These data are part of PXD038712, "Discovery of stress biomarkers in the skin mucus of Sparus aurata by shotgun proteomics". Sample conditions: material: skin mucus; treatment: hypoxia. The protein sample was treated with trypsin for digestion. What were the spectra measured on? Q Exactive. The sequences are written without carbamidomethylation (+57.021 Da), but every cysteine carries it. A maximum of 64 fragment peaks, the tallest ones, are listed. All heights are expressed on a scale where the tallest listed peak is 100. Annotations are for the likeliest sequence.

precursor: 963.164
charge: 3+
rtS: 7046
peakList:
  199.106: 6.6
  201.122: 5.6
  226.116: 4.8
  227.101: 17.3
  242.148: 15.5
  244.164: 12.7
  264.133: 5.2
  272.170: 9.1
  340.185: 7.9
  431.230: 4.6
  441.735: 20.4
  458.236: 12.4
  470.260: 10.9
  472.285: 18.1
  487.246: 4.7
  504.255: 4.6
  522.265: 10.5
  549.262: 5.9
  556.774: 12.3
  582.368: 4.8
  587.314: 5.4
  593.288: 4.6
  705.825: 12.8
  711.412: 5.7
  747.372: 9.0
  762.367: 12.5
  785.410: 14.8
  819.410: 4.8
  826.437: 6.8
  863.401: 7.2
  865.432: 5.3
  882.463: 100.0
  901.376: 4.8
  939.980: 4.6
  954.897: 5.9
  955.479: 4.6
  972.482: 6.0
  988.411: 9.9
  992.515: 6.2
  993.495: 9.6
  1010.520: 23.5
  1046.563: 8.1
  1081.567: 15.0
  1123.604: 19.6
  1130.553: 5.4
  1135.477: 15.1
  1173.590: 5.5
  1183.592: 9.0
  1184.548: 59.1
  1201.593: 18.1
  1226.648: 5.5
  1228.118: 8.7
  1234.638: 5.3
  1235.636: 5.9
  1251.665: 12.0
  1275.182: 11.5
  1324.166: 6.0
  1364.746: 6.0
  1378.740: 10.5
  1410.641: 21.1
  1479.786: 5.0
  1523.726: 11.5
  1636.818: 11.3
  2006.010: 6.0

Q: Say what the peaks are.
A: int PT (199.106); int SL (201.122); int QP (226.116); int PE (227.101); int IQ (242.148); y2 (272.170); int PEI (340.185); y8++ (441.735); y4 (472.285); b5 (582.368); y5 (587.314); b13++ (705.825); b6 (711.412); b14++ (762.367); y7 (785.410); b7 (826.437); y8-NH3 (865.432); y8 (882.463); b8 (955.479); y9-H2O (992.515); y9-NH3 (993.495); y9 (1010.520); y10 (1123.604); b11 (1184.548); y22-NH3++ (1201.593); y11-NH3 (1234.638); y11-NH3 isotope (1235.636); y11 (1251.665); y12 (1364.746); b13 (1410.641); b14 (1523.726); b15 (1636.818); b18 (2006.010)

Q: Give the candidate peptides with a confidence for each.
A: LRQALEDEGGDPEIIQIQPPTDSLPR, very high, 99%